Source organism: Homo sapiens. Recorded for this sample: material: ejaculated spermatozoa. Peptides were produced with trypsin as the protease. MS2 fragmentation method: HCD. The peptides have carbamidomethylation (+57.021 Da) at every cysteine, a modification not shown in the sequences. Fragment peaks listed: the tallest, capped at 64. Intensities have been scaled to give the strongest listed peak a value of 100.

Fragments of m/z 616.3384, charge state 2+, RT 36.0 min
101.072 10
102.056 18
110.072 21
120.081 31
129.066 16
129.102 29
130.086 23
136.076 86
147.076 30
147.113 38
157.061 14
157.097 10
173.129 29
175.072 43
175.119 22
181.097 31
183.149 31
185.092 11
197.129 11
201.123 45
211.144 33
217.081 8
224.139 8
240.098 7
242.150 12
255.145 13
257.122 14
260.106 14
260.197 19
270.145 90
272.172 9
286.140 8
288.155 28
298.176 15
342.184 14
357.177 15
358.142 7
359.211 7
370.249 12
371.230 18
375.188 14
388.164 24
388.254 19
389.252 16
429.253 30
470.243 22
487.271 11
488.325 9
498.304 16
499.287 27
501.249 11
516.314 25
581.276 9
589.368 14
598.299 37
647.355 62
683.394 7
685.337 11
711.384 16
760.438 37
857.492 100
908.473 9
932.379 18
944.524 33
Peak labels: y1 +K = 147.113; y2 +I = 260.197; y3 +Q = 388.254; y4 +Q = 516.314; y5 +M = 647.355; y6 +L = 760.438; y7 +P = 857.492; y7++ = 429.253; y8 +S = 944.524; b2 +SS = 175.072; b3 +L = 288.155; b4 +S = 375.188; y1-H2O = 129.102; y1-NH3 = 130.086; y3-NH3 = 371.230; y4-H2O = 498.304; y4-NH3 = 499.287; b2-H2O = 157.061; b3-H2O = 270.145; b4-H2O = 357.177; a2 = 147.076; internal-SP-CO = 157.097; internal-SL-CO = 173.129; internal-PL-CO = 183.149; internal-SP = 185.092; internal-SL = 201.123; internal-PL = 211.144; internal-QI = 242.150; internal-QQ = 257.122; internal-MQ = 260.106; internal-LSP = 298.176; internal-PLM = 342.184; internal-MQQ = 388.164; internal-PLMQ = 470.243; internal-LMQQ = 501.249; internal-PLMQQ = 598.299; internal-PLMQQI = 711.384; imm Q = 101.072
Possible identities: {"SSLSPLMQQIK": "firm, 99%"}
Precursor mass error: -1.6 ppm | Matched intensity: 72% | Bonds covered: 9 of 10 | Stretches of unproven order: none